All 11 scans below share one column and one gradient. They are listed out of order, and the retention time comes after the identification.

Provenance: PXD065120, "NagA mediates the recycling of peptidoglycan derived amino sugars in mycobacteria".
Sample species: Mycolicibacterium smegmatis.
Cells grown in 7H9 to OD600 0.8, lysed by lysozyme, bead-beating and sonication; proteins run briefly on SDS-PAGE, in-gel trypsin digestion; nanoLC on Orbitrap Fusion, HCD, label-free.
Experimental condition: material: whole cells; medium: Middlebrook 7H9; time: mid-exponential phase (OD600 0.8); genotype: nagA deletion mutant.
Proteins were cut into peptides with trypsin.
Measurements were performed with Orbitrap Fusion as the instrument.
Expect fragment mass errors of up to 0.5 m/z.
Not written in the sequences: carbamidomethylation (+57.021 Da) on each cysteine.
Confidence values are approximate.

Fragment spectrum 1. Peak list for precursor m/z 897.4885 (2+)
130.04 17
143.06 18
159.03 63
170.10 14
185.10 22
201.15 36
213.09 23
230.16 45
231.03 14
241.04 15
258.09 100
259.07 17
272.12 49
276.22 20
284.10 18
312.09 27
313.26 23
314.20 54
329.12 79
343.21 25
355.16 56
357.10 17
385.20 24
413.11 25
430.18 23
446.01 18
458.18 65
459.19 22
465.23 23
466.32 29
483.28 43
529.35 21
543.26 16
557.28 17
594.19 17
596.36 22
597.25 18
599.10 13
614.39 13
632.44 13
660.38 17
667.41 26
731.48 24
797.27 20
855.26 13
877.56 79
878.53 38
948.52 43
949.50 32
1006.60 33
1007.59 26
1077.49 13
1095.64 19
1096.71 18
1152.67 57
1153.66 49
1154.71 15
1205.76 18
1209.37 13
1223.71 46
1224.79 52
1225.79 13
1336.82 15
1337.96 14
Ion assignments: y1-NH3 (130.04) | y2-NH3 (201.15) | a2 (230.16) | b2 (258.09) | b3 (329.12) | y3 (355.16) | a4 (430.18) | b4 (458.18) | b4+i (459.19) | y4-H2O (465.23) | y4 (483.28) | a5 (543.26) | y5 (596.36) | a6 (614.39) | y6 (667.41) | y8 (877.56) | y8+i (878.53) | y9 (948.52) | y9+i (949.50) | y10 (1095.64) | y11 (1152.67) | y11+i (1153.66) | y12 (1223.71) | y13 (1336.82) | y13+i (1337.96)
Possible sequences:
1. WAAEIAGFAPLALQHAK: confident
RT (min): 83.5

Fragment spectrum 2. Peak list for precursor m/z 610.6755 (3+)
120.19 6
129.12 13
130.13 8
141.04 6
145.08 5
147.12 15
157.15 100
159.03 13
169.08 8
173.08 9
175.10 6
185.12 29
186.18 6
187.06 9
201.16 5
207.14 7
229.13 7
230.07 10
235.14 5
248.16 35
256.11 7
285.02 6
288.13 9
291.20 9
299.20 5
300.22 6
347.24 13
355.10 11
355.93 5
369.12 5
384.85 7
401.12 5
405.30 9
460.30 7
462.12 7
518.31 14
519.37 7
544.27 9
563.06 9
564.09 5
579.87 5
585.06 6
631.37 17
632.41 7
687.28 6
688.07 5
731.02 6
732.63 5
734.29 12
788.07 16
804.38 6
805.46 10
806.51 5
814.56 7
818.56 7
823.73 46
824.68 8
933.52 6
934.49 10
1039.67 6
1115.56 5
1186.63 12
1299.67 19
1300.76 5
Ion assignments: imm F (120.19) | y1-H2O (129.12) | y1 (147.12) | a2 (157.15) | b2 (185.12) | y2-H2O (230.07) | y2 (248.16) | b3 (256.11) | y3 (347.24) | y4 (460.30) | y12²⁺ (687.28) | y13²⁺ (731.02) | y14²⁺ (788.07) | y15-H2O²⁺ (814.56) | y7-NH3 (818.56) | y15²⁺ (823.73) | y11-NH3 (1299.67) | y11-NH3+i (1300.76)
Possible sequences:
1. AIANSGVPREDIFLVTK: confident
RT (min): 62.5

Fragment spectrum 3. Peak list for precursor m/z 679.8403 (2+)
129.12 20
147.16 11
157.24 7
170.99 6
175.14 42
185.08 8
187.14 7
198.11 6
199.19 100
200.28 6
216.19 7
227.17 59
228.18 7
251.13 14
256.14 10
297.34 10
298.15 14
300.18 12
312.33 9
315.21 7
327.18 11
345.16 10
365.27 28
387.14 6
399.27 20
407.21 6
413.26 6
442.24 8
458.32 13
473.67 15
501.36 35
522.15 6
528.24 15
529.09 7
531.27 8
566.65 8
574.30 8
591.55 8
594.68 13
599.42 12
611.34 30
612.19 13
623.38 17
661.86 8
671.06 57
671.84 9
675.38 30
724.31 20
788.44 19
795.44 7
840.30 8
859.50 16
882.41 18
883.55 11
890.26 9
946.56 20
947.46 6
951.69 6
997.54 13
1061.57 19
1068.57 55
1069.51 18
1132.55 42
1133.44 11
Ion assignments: y1-H2O (157.24) | y1 (175.14) | a2 (199.19) | b2 (227.17) | b3 (298.15) | y2 (312.33) | y3 (399.27) | b4 (413.26) | y4 (528.24) | y4+i (529.09) | y9²⁺ (531.27) | y11²⁺ (623.38) | p-H2O²⁺ (671.06) | y5 (675.38) | y6 (788.44) | y7 (859.50) | y8 (946.56) | y8+i (947.46) | y9 (1061.57) | y10 (1132.55) | y10+i (1133.44)
Possible sequences:
1. LLADSAIM[+15.9949]ESHR: confident
RT (min): 30.8

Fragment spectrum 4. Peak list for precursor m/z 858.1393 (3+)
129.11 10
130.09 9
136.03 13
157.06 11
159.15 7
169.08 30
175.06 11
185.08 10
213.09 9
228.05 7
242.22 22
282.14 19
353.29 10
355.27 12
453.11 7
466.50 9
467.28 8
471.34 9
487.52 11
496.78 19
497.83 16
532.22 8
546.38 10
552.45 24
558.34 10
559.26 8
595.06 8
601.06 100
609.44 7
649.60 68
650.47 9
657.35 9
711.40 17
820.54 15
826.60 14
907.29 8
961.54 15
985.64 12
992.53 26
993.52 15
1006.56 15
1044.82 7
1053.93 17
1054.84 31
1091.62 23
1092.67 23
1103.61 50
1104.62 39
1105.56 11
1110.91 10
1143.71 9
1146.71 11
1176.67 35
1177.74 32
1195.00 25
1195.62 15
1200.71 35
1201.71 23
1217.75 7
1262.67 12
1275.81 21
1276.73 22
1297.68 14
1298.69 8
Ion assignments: imm Y (136.03) | y1-H2O or a2 (157.06) | imm W (159.15) | y1 (175.06) | b2 (185.08) | y2-H2O (228.05) | b3 (282.14) | b4 (353.29) | y11²⁺ (552.45) | y6 (558.34) | y12²⁺ (601.06) | y13²⁺ (649.60) | y7 (657.35) | y8 (820.54) | y10 (1006.56) | y11 (1103.61) | y11+i (1104.62) | y21²⁺ (1110.91) | b11 (1176.67) | b11+i (1177.74) | y23²⁺ (1195.00) | y12 (1200.71) | y12+i (1201.71) | b12 (1275.81) | y13 (1297.68) | y13+i (1298.69)
Possible sequences:
1. IAPAIWGRPVDVPPPGEYVALGAAR: confident
RT (min): 89.0

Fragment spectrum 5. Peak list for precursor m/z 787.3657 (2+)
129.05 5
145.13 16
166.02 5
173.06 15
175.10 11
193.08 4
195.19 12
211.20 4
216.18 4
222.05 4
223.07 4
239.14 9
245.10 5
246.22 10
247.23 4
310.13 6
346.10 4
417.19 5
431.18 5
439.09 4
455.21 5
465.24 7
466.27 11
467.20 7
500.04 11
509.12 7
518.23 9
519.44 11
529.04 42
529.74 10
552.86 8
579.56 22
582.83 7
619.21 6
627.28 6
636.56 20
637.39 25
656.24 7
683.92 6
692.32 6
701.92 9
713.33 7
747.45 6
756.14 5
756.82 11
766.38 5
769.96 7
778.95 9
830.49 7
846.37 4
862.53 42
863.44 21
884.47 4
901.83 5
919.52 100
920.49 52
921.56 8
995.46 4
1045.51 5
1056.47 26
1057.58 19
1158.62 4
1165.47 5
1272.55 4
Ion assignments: a2 (145.13) | b2 (173.06) | y1 (175.10) | y2 (246.22) | b4 (417.19) | y4 (466.27) | b5-H2O (500.04) | b5 (518.23) | y10²⁺ (529.04) | y5 or y11²⁺ (579.56) | a6 (627.28) | y6 (636.56) | b6-H2O (637.39) | y7-H2O (747.45) | y8 (862.53) | y8+i (863.44) | y9 (919.52) | y9+i (920.49) | b10 (995.46) | y10 (1056.47) | y10+i (1057.58) | b12 (1165.47) | y12 (1272.55)
Possible sequences:
1. TAEDTHGPEGLGYAR: confident
RT (min): 28.1

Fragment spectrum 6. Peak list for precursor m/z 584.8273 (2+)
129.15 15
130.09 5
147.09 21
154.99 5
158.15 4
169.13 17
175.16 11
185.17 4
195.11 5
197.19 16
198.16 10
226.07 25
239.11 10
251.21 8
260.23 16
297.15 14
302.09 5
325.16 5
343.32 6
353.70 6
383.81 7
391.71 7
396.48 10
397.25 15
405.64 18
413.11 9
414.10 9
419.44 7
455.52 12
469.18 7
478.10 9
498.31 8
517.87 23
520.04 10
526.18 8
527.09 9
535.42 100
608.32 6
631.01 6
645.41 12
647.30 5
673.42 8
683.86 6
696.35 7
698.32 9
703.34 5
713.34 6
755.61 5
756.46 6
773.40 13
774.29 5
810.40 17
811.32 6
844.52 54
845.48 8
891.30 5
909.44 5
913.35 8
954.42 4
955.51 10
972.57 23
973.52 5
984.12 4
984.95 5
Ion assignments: y1-H2O (129.15) | y1 (147.09) | a2 (169.13) | b2 (197.19) | y2 (260.23) | a3 (297.15) | b3 (325.16) | y3 (397.25) | y4 (498.31) | y9²⁺ (535.42) | y5 (645.41) | y6-NH3 (756.46) | y6 (773.40) | y6+i (774.29) | y7 (844.52) | y7+i (845.48) | b8 (909.44) | y8-NH3 (955.51) | y8 (972.57) | y8+i (973.52)
Possible sequences:
1. VPQAQFTHIK: confident
RT (min): 28.6

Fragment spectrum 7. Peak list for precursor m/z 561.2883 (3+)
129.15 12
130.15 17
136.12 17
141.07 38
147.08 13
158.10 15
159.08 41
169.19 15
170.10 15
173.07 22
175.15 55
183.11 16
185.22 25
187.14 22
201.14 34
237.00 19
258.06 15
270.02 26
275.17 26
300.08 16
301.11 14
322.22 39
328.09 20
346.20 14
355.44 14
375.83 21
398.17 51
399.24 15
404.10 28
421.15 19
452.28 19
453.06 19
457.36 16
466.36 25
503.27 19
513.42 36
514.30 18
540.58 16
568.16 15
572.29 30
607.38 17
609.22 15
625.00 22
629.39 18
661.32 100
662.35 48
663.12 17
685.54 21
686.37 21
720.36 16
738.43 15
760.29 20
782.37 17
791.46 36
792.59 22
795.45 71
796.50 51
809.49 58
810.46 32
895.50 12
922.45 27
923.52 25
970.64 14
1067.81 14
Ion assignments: y1-NH3 (158.10) | y1 (175.15) | b2 (185.22) | b3 (322.22) | y3 (404.10) | y4 (503.27) | y6 (661.32) | y6+i (662.35) | b7-H2O (720.36) | b7 (738.43) | y7 (760.29) | b8 (809.49) | b8+i (810.46) | b9 (922.45)
Possible sequences:
1. ALHVDDSALVTGVNDR: confident
RT (min): 48.8

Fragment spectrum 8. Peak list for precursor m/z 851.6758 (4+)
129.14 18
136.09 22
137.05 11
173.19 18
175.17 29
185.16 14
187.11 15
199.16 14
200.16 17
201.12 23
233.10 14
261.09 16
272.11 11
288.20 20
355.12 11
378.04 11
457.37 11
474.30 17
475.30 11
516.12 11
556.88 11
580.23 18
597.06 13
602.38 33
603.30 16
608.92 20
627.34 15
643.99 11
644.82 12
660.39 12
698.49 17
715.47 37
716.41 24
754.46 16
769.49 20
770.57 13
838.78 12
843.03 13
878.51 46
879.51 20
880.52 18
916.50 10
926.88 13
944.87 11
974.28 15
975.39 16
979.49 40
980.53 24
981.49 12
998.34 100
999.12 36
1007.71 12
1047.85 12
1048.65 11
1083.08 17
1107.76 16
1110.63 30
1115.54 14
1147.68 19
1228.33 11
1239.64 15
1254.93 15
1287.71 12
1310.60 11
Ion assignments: a1 (129.14) | imm Y (136.09) | y1 (175.17) | b3²⁺ (201.12) | b2 (272.11) | y2 (288.20) | y3 (474.30) | y4 (602.38) | y4+i (603.30) | b11²⁺ (608.92) | b5 (627.34) | b6 or y5-NH3 (698.49) | y5 (715.47) | b7 (769.49) | b7+i (770.57) | b15²⁺ (838.78) | y6 (878.51) | y6+i (879.51) | b8 (916.50) | y7 (979.49) | y7+i (980.53) | b18²⁺ (998.34) | b19²⁺ (1047.85) | b20²⁺ (1083.08) | y8 (1110.63) | b10 (1115.54) | b21²⁺ (1147.68) | y9 (1239.64) | b12 (1287.71) | y10 (1310.60)
Possible sequences:
1. RDEIIAAM[+15.9949]AQTAKPYFGDVAEMTYLQWLR: confident
RT (min): 102.7

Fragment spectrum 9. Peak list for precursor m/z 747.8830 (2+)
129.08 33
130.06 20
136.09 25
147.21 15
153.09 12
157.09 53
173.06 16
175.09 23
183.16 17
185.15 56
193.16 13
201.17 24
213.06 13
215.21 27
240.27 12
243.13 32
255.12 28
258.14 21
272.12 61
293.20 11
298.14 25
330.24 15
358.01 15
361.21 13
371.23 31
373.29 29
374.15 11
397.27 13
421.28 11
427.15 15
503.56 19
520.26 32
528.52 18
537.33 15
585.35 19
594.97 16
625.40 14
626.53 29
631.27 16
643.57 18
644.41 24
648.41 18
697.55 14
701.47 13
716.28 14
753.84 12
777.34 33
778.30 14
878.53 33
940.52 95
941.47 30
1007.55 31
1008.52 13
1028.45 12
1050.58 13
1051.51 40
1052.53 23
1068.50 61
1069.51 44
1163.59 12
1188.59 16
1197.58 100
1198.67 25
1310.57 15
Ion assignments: imm Y (136.09) | a2 (157.09) | y1 (175.09) | b2 (185.15) | y2-NH3 (255.12) | y2 (272.12) | b3 (298.14) | y3 (373.29) | b4 (427.15) | y4 (520.26) | b5-H2O (537.33) | y5-NH3 (631.27) | y5 (648.41) | y6 (777.34) | y6+i (778.30) | y7 (940.52) | y7+i (941.47) | y8-NH3 (1051.51) | y8-NH3+i (1052.53) | y8 (1068.50) | y8+i (1069.51) | y9 (1197.58) | y9+i (1198.67) | y10 (1310.57)
Possible sequences:
1. ALIEQYEQFTPR: confident
RT (min): 68.7

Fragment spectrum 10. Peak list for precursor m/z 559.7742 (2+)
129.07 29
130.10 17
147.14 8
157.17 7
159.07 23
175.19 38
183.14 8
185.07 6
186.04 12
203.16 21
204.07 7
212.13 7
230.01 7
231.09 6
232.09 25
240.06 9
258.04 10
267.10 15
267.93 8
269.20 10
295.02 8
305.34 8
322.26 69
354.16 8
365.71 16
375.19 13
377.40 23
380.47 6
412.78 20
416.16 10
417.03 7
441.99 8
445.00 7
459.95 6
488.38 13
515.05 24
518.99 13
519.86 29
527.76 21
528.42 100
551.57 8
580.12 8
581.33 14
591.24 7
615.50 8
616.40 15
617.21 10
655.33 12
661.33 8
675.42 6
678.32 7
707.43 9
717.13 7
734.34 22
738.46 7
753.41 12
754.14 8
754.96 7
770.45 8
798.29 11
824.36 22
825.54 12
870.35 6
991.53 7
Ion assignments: y1-H2O (157.17) | y1 (175.19) | a2 (267.10) | b2 (295.02) | y3 (375.19) | y6²⁺ (377.40) | y7²⁺ (412.78) | y4 (488.38) | y5 (616.40) | y6 (753.41) | b7-NH3 (798.29) | y7 (824.36) | y7+i (825.54)
Possible sequences:
1. M[+15.9949]FAHQIAER: confident
RT (min): 23.2

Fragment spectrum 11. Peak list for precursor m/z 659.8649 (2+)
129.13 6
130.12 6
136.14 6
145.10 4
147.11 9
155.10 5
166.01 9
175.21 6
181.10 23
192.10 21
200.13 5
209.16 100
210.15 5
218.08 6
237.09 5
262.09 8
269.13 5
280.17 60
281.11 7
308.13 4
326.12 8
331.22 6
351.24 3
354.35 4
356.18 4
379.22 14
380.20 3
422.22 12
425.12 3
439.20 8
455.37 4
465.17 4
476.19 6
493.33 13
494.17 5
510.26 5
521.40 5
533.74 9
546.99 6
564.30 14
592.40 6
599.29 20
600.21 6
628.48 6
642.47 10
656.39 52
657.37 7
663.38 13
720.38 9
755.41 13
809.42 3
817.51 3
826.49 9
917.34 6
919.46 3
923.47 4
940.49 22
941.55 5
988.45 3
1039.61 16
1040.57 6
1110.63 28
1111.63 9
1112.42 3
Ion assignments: y1-H2O (129.13) | y1 (147.11) | a2 (181.10) | b2-NH3 (192.10) | y2-H2O (200.13) | b2 (209.16) | y2 (218.08) | b3-H2O (262.09) | b3 (280.17) | y3 (331.22) | a4 (351.24) | b4 (379.22) | b4+i (380.20) | a5 (465.17) | b5-NH3 (476.19) | b5 (493.33) | b5+i (494.17) | b6 (564.30) | y6 (599.29) | y6+i (600.21) | y7 (656.39) | y7+i (657.37) | b7 (663.38) | b8 (720.38) | y8 (755.41) | y9-NH3 (809.42) | b9 (817.51) | y9 (826.49) | y10-NH3 (923.47) | y10 (940.49) | y10+i (941.55) | b11 (988.45) | y11 (1039.61) | y11+i (1040.57) | y12 (1110.63) | y12+i (1111.63)
Possible sequences:
1. AHAVNAVGPGNLAK: confident
RT (min): 25.6